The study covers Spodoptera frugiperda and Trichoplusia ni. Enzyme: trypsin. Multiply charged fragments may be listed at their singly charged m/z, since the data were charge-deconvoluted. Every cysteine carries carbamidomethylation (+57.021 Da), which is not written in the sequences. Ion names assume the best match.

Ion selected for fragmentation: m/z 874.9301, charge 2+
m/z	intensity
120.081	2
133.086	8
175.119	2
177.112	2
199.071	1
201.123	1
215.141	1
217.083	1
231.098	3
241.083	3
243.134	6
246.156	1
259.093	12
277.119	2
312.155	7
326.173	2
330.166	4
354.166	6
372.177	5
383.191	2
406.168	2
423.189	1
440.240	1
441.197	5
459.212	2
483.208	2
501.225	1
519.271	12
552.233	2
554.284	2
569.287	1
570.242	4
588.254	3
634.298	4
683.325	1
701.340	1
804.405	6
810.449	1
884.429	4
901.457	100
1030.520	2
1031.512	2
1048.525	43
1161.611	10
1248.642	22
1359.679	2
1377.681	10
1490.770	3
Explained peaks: 175.119 [y1] | 246.156 [y2] | 519.271 [y4] | 634.298 [y5] | 804.405 [y7] | 901.457 [y8] | 1048.525 [y9] | 1161.611 [y10] | 1248.642 [y11] | 1377.681 [y12] | 1490.770 [y13] | 259.093 [b2] | 372.177 [b3] | 501.225 [b4] | 588.254 [b5] | 701.340 [b6] | 884.429 [y8-NH3] | 1030.520 [y9-H2O] | 1359.679 [y12-H2O] | 241.083 [b2-H2O] | 354.166 [b3-H2O] | 483.208 [b4-H2O] | 570.242 [b5-H2O] | 683.325 [b6-H2O] | 231.098 [a2] | 199.071 [internal-ES-H2O] | 201.123 [internal-SL] | 215.141 [internal-EL-CO] | 217.083 [internal-ES] | 243.134 [internal-EL] | 312.155 [internal-LES-H2O] | 330.166 [internal-LES] | 383.191 [internal-PGID] | 459.212 [internal-ELES] | 120.081 [F immonium]
Leading candidate: EELESLFPGIDLCAR (firm)
Modified residues: only the fixed ones
Formula: C76H121N19O26S
Calculated mass: 1747.8451 Da
Protein match: MICOS complex subunit MIC60 (LOC113494706, A0A7E5VKW5)
Residues: 350-364
Species: Trichoplusia ni
Neutral mass: 1747.846 Da
Residues whose order the peaks leave open: G9-I10, L12-C13